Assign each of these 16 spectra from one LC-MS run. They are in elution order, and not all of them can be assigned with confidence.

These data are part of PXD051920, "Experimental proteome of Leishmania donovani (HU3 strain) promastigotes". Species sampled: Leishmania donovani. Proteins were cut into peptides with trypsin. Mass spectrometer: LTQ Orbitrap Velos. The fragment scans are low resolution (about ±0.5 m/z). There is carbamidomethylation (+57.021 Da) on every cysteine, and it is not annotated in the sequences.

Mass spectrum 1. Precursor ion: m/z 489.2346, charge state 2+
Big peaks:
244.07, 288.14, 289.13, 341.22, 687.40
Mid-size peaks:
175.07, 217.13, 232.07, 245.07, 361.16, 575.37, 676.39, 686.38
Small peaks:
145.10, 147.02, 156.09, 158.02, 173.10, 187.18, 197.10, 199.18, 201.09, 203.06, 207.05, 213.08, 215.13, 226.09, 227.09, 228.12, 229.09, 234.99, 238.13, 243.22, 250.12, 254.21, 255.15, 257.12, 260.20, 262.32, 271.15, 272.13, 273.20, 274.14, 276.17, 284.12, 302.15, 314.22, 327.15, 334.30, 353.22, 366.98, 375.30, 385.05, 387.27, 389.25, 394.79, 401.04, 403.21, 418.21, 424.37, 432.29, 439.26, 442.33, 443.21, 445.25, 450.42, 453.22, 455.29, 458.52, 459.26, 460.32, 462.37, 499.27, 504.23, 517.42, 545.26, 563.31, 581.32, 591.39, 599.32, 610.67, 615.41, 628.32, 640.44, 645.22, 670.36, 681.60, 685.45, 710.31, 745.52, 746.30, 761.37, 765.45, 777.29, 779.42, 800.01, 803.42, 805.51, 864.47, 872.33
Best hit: N[+0.9840]GETTLEGR
Certainty: fairly high
Formula: C38H64N12O18
Precursor neutral mass: 976.455 Da
Annotation: 145.10 (a(2)+) | 156.09 (b(2)-NH3+) | 173.10 (b(2)+) | 175.07 (y(1)+) | 215.13 (y(2)-NH3+) | 232.07 (y(2)+) | 274.14 (a(3)+) | 284.12 (b(3)-H2O+) | 288.14 (y(5)++) | 302.15 (b(3)+) | 361.16 (y(3)+) | 403.21 (b(4)+) | 504.23 (b(5)+) | 575.37 (y(5)+) | 599.32 (b(6)-H2O+) | 676.39 (y(6)+) | 746.30 (b(7)+) | 805.51 (y(7)+)

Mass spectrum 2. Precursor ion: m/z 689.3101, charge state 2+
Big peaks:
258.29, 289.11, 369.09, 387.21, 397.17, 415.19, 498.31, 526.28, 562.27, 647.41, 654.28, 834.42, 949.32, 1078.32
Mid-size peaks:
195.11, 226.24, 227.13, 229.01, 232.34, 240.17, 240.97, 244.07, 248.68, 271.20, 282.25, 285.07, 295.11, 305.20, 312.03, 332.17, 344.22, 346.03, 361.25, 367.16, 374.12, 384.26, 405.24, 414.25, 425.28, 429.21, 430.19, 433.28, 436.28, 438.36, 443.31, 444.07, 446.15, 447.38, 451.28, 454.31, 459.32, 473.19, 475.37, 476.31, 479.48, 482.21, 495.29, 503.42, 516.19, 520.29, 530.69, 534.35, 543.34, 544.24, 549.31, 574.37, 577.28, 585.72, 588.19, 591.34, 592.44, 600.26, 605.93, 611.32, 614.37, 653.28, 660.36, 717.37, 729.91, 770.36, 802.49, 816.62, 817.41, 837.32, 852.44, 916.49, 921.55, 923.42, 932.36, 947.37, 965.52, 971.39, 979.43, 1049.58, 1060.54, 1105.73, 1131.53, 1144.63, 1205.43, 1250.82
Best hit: EAVEDE[+14.0157]EEQSAK
Certainty: low
Also possible: EAVEDEE[+14.0157]EQSAK, low
Same sequence; the site is what is uncertain.
Precursor neutral mass: 1376.606 Da
Annotation for the first candidate: 282.25 (b(3)-H2O+) | 305.20 (y(3)+) | 429.21 (b(4)+) | 433.28 (y(4)+) | 475.37 (y(8)++) | 516.19 (a(5)+) | 526.28 (b(5)-H2O+) | 544.24 (b(5)+) | 562.27 (y(5)+) | 834.42 (y(7)+) | 949.32 (y(8)+) | 1078.32 (y(9)+)

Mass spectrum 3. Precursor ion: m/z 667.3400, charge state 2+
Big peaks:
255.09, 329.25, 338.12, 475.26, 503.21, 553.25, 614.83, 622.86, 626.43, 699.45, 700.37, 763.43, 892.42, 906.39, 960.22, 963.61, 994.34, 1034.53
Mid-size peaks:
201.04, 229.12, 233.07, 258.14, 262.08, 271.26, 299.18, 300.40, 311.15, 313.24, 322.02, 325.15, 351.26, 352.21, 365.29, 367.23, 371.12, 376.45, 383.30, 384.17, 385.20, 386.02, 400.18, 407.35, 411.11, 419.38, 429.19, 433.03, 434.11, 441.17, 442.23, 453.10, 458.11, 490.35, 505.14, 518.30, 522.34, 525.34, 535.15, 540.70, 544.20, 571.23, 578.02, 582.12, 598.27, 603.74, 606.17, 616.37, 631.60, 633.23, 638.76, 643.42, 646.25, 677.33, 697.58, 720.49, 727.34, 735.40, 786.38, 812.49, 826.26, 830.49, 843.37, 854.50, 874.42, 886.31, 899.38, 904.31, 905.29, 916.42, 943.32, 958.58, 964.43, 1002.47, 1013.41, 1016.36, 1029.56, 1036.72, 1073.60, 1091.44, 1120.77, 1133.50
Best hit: LN[+0.9840]AAAESNSGLASK
Certainty: fairly high
Formula: C54H92N16O23
Precursor neutral mass: 1332.665 Da
Annotation: 201.04 (a(2)+) | 229.12 (b(2)+) | 371.12 (b(4)+) | 442.23 (b(5)+) | 475.26 (y(5)+) | 553.25 (b(6)-H2O+ or y(12)++) | 571.23 (b(6)+) | 763.43 (y(8)+) | 874.42 (y(9)-H2O+) | 892.42 (y(9)+) | 899.38 (b(10)-NH3+) | 916.42 (b(10)+) | 963.61 (y(10)+) | 964.43 (y(10)+ isotope) | 1029.56 (b(11)+) | 1034.53 (y(11)+)

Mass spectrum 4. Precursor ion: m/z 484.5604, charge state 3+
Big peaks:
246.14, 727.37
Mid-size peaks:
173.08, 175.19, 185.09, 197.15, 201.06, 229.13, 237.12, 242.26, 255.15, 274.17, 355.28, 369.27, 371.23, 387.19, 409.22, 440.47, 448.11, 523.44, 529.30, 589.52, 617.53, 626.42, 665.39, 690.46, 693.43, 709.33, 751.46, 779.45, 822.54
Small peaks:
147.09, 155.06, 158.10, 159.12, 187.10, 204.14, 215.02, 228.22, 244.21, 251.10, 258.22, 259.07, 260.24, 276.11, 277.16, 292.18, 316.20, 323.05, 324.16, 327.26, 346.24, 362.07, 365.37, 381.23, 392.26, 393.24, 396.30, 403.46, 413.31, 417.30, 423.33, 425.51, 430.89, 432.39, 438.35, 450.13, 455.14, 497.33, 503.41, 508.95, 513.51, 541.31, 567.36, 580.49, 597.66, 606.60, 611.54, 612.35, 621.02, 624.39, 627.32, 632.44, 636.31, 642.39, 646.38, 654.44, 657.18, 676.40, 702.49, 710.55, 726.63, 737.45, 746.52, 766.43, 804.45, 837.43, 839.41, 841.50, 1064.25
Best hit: unassigned
Precursor neutral mass: 1450.659 Da

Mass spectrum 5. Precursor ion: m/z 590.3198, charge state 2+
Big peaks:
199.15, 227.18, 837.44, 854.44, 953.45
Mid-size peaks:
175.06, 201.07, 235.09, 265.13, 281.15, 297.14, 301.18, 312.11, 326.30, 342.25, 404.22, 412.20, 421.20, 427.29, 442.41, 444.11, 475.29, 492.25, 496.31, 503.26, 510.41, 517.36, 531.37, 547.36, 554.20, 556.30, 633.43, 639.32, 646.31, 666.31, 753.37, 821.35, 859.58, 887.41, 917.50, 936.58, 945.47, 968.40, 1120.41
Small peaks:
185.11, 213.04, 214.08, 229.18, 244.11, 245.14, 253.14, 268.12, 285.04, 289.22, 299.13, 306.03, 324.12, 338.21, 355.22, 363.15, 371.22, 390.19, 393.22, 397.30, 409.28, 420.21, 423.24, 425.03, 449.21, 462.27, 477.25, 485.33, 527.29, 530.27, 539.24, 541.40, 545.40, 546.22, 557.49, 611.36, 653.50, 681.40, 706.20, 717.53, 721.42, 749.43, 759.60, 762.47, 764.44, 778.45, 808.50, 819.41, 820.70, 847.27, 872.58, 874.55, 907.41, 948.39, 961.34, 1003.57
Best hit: LLVTNE[+14.0157]DYAK
Certainty: medium
Also possible: LLVTNED[+14.0157]YAK, very low
Same sequence; the site is what is uncertain.
Taxon: Leishmania donovani
Precursor neutral mass: 1178.625 Da
Annotation for the first candidate: 199.15 (a(2)+) | 227.18 (b(2)+) | 326.30 (b(3)+) | 363.15 (y(3)-H2O+) | 409.28 (b(4)-H2O+) | 427.29 (b(4)+) | 477.25 (y(8)++) | 496.31 (y(4)+) | 541.40 (b(5)+) | 639.32 (y(5)+) | 666.31 (b(6)-H2O+) | 753.37 (y(6)+) | 837.44 (y(7)-NH3+) | 854.44 (y(7)+) | 945.47 (b(8)-NH3+) | 953.45 (y(8)+)

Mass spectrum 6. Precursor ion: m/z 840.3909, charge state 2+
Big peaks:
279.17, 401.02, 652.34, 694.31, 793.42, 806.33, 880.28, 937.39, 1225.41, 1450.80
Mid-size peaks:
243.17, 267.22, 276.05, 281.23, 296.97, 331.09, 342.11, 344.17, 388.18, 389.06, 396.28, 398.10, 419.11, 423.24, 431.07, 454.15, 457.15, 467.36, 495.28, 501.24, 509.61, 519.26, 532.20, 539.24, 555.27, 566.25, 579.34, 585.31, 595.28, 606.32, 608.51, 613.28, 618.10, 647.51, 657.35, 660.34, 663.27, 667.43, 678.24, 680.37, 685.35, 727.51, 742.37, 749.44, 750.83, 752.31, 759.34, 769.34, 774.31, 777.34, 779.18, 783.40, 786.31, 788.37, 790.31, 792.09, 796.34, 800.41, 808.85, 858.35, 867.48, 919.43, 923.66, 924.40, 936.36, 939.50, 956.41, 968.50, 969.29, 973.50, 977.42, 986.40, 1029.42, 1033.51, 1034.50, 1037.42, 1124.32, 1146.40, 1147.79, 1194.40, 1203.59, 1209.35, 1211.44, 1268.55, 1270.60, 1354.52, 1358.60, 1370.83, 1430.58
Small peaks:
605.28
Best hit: VLLECQGSVCDE[+14.0157]EK
Certainty: low
Also possible: VLLECQGSVCDEE[+14.0157]K, very low
Same sequence; the site is what is uncertain.
Precursor neutral mass: 1678.767 Da
Annotation for the first candidate: 276.05 (y(2)+) | 419.11 (y(3)+) | 613.28 (y(10)++) | 694.31 (y(5)+) | 783.40 (b(7)-NH3+) | 793.42 (y(6)+) | 800.41 (b(7)+) | 880.28 (y(7)+) | 937.39 (y(8)+) | 968.50 (b(9)-H2O+) | 986.40 (b(9)+) | 1146.40 (b(10)+) | 1225.41 (y(10)+) | 1354.52 (y(11)+)

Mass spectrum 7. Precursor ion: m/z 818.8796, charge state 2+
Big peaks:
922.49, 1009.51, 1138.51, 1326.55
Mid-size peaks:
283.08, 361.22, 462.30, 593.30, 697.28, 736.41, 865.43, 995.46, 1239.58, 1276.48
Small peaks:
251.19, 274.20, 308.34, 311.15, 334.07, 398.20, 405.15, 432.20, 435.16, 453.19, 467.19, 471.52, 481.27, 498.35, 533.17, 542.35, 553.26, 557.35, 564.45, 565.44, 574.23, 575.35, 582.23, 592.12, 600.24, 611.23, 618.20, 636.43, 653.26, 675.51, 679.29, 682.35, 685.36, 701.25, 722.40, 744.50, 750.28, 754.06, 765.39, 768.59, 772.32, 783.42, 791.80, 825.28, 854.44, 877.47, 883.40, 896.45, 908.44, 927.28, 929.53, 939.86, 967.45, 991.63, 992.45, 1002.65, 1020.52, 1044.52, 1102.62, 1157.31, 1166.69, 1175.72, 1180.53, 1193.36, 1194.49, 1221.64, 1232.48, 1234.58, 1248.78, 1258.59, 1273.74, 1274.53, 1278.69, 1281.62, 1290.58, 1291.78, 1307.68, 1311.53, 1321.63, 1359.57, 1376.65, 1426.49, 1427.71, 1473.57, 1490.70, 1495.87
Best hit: FYSTESGEE[+14.0157]MTTLK
Certainty: fairly high
Also possible: FYSTESGE[+14.0157]EMTTLK, very low
Same sequence; the site is what is uncertain.
Formula: C71H109N15O27S
Precursor neutral mass: 1635.745 Da
Annotation for the first candidate: 283.08 (a(2)+) | 311.15 (b(2)+) | 361.22 (y(3)+) | 398.20 (b(3)+) | 462.30 (y(4)+) | 481.27 (b(4)-H2O+) | 575.35 (y(5)-H2O+) | 593.30 (y(5)+) | 600.24 (a(5)+) | 697.28 (b(6)-H2O+) | 736.41 (y(6)+) | 772.32 (b(7)+) | 865.43 (y(7)+) | 883.40 (b(8)-H2O+) | 922.49 (y(8)+) | 992.45 (y(9)-NH3+) | 1009.51 (y(9)+) | 1044.52 (b(9)+) | 1138.51 (y(10)+) | 1221.64 (y(11)-H2O+) | 1239.58 (y(11)+) | 1258.59 (b(11)-H2O+) | 1276.48 (b(11)+) | 1326.55 (y(12)+) | 1359.57 (b(12)-H2O+) | 1490.70 (b(13)+)

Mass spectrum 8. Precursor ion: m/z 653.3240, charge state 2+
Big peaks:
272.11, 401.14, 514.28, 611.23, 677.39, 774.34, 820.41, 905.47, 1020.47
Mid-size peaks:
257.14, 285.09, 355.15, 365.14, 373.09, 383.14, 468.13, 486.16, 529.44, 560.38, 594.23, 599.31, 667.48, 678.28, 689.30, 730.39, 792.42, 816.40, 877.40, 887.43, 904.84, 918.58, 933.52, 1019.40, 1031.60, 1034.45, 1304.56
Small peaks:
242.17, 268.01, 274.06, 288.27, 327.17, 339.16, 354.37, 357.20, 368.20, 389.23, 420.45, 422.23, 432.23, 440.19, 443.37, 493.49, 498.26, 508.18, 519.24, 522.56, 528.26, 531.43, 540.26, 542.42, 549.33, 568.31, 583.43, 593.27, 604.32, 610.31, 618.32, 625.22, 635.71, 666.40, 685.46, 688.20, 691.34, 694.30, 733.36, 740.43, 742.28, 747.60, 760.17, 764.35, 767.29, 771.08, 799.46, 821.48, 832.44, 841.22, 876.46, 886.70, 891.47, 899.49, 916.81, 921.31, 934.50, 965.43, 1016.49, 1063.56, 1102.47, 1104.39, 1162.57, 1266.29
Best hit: EDQLE[+14.0157]YLEPR
Certainty: fairly high
Formula: C57H88N14O21
Precursor neutral mass: 1304.633 Da
Annotation: 272.11 (y(2)+) | 339.16 (y(5)++) | 355.15 (b(3)-H2O+) | 373.09 (b(3)+) | 383.14 (y(3)-H2O+) | 401.14 (y(3)+) | 468.13 (b(4)-H2O+) | 486.16 (b(4)+) | 514.28 (y(4)+) | 611.23 (b(5)-H2O+) | 677.39 (y(5)+) | 678.28 (y(5)+ isotope) | 764.35 (a(6)+) | 774.34 (b(6)-H2O+) | 792.42 (b(6)+) | 820.41 (y(6)+) | 821.48 (y(6)+ isotope) | 877.40 (a(7)+) | 887.43 (b(7)-H2O+) | 905.47 (b(7)+) | 933.52 (y(7)+) | 934.50 (y(7)+ isotope) | 1016.49 (b(8)-H2O+) | 1034.45 (b(8)+)

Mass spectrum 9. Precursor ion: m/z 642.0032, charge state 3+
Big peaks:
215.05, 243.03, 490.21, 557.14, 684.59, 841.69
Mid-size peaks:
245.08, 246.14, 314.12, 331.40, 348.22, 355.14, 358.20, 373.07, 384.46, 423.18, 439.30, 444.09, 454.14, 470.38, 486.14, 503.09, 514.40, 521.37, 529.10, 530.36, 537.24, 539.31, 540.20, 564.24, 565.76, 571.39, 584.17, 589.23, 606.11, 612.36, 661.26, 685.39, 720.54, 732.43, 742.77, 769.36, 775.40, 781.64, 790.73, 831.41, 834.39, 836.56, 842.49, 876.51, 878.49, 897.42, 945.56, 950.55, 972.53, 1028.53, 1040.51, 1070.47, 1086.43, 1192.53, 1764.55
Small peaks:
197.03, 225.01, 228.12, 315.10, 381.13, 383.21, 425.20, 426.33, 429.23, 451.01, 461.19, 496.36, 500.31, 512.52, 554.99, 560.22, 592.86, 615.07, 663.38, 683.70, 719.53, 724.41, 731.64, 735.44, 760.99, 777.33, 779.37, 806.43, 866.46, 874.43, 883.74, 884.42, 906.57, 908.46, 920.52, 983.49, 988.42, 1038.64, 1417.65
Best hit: LEDQAPSTHNVE[+14.0157]VPFVK
Certainty: fairly high
Formula: C86H134N22O28
Taxon: Leishmania donovani
Precursor neutral mass: 1922.988 Da
Annotation: 215.05 (a(2)+) | 225.01 (b(2)-H2O+) | 228.12 (y(2)-H2O+) | 243.03 (b(2)+) | 246.14 (y(2)+) | 358.20 (b(3)+) | 486.14 (b(4)+) | 490.21 (y(4)+ or b(9)++) | 539.31 (b(5)-H2O+) | 540.20 (b(5)-NH3+) | 557.14 (b(5)+) | 571.39 (y(5)-H2O+) | 589.23 (y(5)+) | 684.59 (y(12)++) | 724.41 (b(7)-NH3+) | 732.43 (y(6)+) | 831.41 (y(7)+) | 841.69 (y(15)++) | 945.56 (y(8)+) | 1192.53 (b(11)+) | 1417.65 (b(13)-NH3+)

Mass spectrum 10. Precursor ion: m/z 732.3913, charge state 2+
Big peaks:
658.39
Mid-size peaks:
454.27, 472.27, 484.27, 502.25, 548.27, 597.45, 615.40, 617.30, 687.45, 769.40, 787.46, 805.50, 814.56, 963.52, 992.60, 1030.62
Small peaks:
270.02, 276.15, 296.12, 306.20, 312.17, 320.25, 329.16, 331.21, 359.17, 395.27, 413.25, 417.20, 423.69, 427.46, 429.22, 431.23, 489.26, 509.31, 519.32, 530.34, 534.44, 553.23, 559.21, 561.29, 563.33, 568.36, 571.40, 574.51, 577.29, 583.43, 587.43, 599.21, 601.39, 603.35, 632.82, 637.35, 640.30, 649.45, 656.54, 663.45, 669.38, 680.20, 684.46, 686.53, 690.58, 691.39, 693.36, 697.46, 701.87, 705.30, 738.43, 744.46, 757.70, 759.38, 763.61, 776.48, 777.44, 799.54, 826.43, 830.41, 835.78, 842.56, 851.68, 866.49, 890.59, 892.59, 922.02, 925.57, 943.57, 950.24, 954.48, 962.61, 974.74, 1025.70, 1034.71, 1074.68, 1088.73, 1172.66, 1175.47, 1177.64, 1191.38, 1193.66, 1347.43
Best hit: LDGFSEGVPATTIR at M+1
Certainty: high
Formula: C64H103N17O22
Precursor neutral mass: 1462.768 Da (M+1 peak)
Annotation: 472.27 (y(4)-H2O+ or y(9)++) | 502.25 (b(5)-H2O+) | 561.29 (y(5)+) | 649.45 (b(6)+) | 658.39 (y(6)+) | 787.46 (b(8)-H2O+) | 805.50 (b(8)+) | 814.56 (y(8)+) | 925.57 (y(9)-H2O+) | 943.57 (y(9)+) | 1030.62 (y(10)+) | 1074.68 (b(11)+) | 1177.64 (y(11)+)

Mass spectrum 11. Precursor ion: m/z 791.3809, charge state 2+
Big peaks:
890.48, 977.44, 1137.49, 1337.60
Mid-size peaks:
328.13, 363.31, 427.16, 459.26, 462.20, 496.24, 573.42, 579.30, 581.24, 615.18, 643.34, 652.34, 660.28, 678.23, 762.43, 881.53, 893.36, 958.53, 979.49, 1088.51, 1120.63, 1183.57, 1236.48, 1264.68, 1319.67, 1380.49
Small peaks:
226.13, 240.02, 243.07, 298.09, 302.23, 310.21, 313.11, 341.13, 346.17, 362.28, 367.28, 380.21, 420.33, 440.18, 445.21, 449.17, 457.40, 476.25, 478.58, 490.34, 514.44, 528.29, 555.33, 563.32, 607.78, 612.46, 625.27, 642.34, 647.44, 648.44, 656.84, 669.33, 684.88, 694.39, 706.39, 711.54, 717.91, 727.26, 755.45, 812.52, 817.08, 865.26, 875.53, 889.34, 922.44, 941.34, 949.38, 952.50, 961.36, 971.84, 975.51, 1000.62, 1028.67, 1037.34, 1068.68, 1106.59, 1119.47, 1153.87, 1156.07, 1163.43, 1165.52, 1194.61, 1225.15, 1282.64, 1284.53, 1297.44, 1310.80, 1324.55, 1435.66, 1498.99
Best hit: FPTVCSPSE[+14.0157]SLTDK
Certainty: fairly high
Formula: C68H108N16O25S
Taxon: Leishmania donovani
Precursor neutral mass: 1580.747 Da
Annotation: 328.13 (b(3)-H2O+) | 346.17 (b(3)+) | 363.31 (y(3)+) | 427.16 (b(4)-H2O+) | 445.21 (b(4)+) | 459.26 (y(4)-NH3+) | 476.25 (y(4)+) | 563.32 (y(5)+) | 660.28 (y(12)-H2O++) | 669.33 (y(12)++) | 706.39 (y(6)+) | 717.91 (y(13)++) | 890.48 (y(8)+) | 977.44 (y(9)+) | 1088.51 (b(10)-H2O+) | 1106.59 (b(10)+) | 1119.47 (y(10)-H2O+) | 1137.49 (y(10)+) | 1236.48 (y(11)+) | 1319.67 (y(12)-H2O+) | 1337.60 (y(12)+) | 1435.66 (b(13)+)

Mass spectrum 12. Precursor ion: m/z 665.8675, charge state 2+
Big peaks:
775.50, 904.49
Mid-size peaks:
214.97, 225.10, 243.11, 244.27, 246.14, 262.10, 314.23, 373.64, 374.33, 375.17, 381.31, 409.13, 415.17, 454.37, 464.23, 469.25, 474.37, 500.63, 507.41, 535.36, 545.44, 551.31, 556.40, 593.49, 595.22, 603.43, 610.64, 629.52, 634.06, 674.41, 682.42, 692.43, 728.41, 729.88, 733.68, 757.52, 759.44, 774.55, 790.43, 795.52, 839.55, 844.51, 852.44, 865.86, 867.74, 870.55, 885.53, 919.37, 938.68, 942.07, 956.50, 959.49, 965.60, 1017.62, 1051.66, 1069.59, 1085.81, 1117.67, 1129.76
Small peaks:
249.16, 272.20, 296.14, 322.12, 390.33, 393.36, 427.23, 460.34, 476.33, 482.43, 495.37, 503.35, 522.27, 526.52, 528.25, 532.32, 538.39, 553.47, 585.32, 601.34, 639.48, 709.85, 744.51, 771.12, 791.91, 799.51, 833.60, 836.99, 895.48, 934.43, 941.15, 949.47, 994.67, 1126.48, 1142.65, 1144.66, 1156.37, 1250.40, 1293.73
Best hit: ELALQ[+0.9840]TAEVISR
Certainty: high
Formula: C57H99N15O21
Taxon: Leishmania donovani
Precursor neutral mass: 1329.720 Da
Annotation: 225.10 (b(2)-H2O+) | 243.11 (b(2)+) | 262.10 (y(2)+) | 296.14 (b(3)-H2O+) | 314.23 (b(3)+) | 375.17 (y(3)+) | 427.23 (b(4)+) | 474.37 (y(4)+) | 528.25 (a(5)+) | 538.39 (b(5)-H2O+) | 556.40 (b(5)+) | 585.32 (y(5)-H2O+) | 601.34 (y(11)++) | 603.43 (y(5)+) | 639.48 (b(6)-H2O+) | 674.41 (y(6)+) | 728.41 (b(7)+) | 775.50 (y(7)+) | 904.49 (y(8)+) | 956.50 (b(9)+) | 1017.62 (y(9)+) | 1051.66 (b(10)-H2O+) | 1069.59 (b(10)+)

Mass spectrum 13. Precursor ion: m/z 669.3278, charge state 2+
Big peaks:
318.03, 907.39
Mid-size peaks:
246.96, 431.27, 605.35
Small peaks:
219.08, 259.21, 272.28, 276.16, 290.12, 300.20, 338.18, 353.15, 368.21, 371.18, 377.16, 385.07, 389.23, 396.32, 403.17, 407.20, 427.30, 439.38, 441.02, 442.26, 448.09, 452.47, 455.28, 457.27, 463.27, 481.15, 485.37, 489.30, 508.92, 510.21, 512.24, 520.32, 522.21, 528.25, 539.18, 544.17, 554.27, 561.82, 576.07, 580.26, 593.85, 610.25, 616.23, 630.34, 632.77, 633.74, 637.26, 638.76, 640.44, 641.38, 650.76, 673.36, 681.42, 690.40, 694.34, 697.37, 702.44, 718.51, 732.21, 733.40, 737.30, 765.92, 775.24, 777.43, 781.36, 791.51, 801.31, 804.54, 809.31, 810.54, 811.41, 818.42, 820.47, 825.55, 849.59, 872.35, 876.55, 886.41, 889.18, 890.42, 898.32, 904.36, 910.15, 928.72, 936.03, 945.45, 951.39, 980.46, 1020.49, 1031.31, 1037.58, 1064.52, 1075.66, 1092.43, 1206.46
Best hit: MDALPLSEE[+14.0157]YR
Certainty: medium
Also possible: MDALPLSE[+14.0157]EYR, very low
Same sequence; the site is what is uncertain.
Precursor neutral mass: 1336.641 Da
Annotation for the first candidate: 219.08 (a(2)+) | 246.96 (b(2)+) | 290.12 (a(3)+) | 300.20 (b(3)-H2O+) | 318.03 (b(3)+) | 338.18 (y(2)+) | 403.17 (a(4)+) | 431.27 (b(4)+) | 481.15 (y(3)+) | 528.25 (b(5)+) | 610.25 (y(4)+) | 641.38 (b(6)+) | 697.37 (y(5)+) | 907.39 (y(7)+) | 1020.49 (y(8)+)

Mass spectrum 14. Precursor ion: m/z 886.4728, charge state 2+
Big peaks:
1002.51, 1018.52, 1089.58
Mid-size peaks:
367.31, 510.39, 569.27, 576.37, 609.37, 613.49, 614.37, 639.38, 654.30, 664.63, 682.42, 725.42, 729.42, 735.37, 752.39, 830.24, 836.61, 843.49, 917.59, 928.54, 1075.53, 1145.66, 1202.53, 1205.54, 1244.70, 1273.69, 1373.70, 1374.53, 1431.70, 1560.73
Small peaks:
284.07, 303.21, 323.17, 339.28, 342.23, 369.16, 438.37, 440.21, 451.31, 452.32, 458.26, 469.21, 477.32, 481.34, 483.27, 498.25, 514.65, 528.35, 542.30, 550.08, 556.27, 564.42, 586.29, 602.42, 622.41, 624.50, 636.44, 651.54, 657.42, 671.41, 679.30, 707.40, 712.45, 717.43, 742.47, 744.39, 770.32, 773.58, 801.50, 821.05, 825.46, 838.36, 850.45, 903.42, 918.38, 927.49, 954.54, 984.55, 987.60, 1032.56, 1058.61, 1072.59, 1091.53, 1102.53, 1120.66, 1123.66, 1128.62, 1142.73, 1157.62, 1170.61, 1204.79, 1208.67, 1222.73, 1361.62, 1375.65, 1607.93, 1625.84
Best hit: TIALEVE[+14.0157]PSDTIENVK
Certainty: low
Precursor neutral mass: 1770.931 Da
Annotation: 342.23 (y(3)-H2O+) | 510.39 (b(5)-H2O+) | 528.35 (b(5)+) | 602.42 (y(5)+) | 609.37 (b(6)-H2O+) | 742.47 (a(7)+) | 752.39 (b(7)-H2O+) | 770.32 (b(7)+) | 801.50 (y(7)-NH3+) | 954.54 (b(9)+) | 984.55 (y(9)-H2O+) | 1002.51 (y(9)+) | 1128.62 (y(10)-NH3+) | 1145.66 (y(10)+) | 1170.61 (b(11)+) | 1244.70 (y(11)+) | 1373.70 (y(12)+) | 1374.53 (y(12)+ isotope) | 1607.93 (b(15)-H2O+) | 1625.84 (b(15)+)

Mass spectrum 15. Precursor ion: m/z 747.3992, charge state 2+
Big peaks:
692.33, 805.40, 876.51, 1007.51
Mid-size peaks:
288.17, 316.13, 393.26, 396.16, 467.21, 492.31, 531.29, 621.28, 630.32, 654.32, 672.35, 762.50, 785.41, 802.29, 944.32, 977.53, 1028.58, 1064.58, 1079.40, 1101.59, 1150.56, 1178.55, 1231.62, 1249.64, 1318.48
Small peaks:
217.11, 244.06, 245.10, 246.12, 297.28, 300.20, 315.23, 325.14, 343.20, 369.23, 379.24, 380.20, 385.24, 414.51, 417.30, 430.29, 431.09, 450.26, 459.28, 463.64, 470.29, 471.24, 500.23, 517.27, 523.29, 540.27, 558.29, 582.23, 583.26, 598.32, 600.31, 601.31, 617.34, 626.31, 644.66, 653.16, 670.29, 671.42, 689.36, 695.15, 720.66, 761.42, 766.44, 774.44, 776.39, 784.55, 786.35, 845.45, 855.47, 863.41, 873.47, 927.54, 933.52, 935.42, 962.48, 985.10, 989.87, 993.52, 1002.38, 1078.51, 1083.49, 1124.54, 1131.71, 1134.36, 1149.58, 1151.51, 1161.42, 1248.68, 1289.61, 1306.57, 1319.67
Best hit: MIANSTAIAEVFAR
Certainty: high
Formula: C65H108N18O20S
Precursor neutral mass: 1492.784 Da
Annotation: 217.11 (a(2)+) | 245.10 (b(2)+) | 246.12 (y(2)+) | 288.17 (a(3)+) | 316.13 (b(3)+) | 393.26 (y(3)+) | 492.31 (y(4)+) | 500.23 (b(5)-NH3+) | 517.27 (b(5)+) | 600.31 (b(6)-H2O+) | 601.31 (b(6)-NH3+) | 621.28 (y(5)+) | 672.35 (b(7)-NH3+) | 689.36 (b(7)+) | 692.33 (y(6)+) | 774.44 (a(8)+) | 785.41 (b(8)-NH3+) | 786.35 (b(8)-NH3+ isotope) | 802.29 (b(8)+) | 805.40 (y(7)+) | 845.45 (a(9)+) | 855.47 (b(9)-H2O+) | 873.47 (b(9)+) | 876.51 (y(8)+) | 977.53 (y(9)+) | 1002.38 (b(10)+) | 1064.58 (y(10)+) | 1083.49 (b(11)-H2O+) | 1101.59 (b(11)+) | 1178.55 (y(11)+) | 1231.62 (b(12)-NH3+ or y(12)-H2O+) | 1248.68 (b(12)+) | 1249.64 (y(12)+) | 1319.67 (b(13)+)

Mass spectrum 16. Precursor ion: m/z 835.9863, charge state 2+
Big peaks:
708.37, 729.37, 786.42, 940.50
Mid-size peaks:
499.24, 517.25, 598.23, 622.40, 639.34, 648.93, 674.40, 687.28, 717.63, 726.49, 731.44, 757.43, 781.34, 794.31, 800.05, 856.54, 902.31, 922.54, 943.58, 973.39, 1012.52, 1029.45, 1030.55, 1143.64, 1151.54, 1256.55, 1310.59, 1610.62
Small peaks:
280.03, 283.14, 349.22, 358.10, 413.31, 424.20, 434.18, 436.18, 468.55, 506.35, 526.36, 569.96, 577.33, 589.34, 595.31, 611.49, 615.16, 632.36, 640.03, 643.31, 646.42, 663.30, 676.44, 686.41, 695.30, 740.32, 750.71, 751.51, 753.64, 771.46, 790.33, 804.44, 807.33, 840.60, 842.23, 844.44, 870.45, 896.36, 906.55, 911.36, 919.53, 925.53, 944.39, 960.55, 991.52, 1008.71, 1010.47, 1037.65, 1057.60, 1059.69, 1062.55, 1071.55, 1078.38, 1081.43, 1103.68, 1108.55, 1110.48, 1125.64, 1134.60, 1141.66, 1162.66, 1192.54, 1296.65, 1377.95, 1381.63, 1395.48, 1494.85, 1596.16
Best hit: NVAQILSLTPDQLTR at M+2
Certainty: fairly high
Formula: C72H125N21O24
Precursor neutral mass: 1669.958 Da (M+2 peak)
Annotation: 413.31 (b(4)+) | 499.24 (y(4)-H2O+) | 517.25 (y(4)+) | 526.36 (b(5)+) | 622.40 (b(6)-NH3+) | 632.36 (y(5)+) | 639.34 (b(6)+) | 708.37 (b(7)-H2O+) | 726.49 (b(7)+) | 729.37 (y(6)+) | 922.54 (b(9)-H2O+) | 925.53 (y(8)-H2O+) | 940.50 (b(9)+) | 943.58 (y(8)+) | 944.39 (y(8)+ isotope) | 1012.52 (y(9)-H2O+) | 1030.55 (y(9)+) | 1037.65 (b(10)+) | 1125.64 (y(10)-H2O+) | 1134.60 (b(11)-H2O+) | 1143.64 (y(10)+) | 1494.85 (b(14)+)